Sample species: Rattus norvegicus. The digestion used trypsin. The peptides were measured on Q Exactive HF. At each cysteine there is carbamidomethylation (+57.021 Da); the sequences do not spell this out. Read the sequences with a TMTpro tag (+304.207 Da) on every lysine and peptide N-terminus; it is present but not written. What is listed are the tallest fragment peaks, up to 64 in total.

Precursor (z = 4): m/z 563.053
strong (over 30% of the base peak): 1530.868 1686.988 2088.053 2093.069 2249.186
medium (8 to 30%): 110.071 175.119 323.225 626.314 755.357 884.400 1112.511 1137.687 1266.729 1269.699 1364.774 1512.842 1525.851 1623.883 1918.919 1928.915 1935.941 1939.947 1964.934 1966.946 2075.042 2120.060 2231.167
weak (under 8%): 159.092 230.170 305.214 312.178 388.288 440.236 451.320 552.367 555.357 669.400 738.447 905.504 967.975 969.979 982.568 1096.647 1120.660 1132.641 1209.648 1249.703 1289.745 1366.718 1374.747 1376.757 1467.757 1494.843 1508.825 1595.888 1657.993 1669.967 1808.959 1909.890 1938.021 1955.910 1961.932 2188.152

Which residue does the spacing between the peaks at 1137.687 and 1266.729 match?
A residue mass of 129.043, that of glutamate (E), matches the observed gap of 129.042.

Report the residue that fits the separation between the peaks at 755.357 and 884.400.
The difference is 129.043, which corresponds to glutamate (E), residue mass 129.043.

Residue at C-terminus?
Arginine, R.

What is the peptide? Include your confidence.
RKEDEVEEWQHR (very strong)

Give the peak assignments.
175.119,y1
312.178,y2
440.236,y3
626.314,y4
755.357,y5
884.400,y6
1112.511,y8
1137.687,b4
1266.729,b5
1494.843,b7
1623.883,b8
1938.021,b10
1120.660,b4-17
1249.703,b5-17
1595.888,a8
2249.186,parent
110.071,imm. H
159.092,imm. W
305.214,whole tag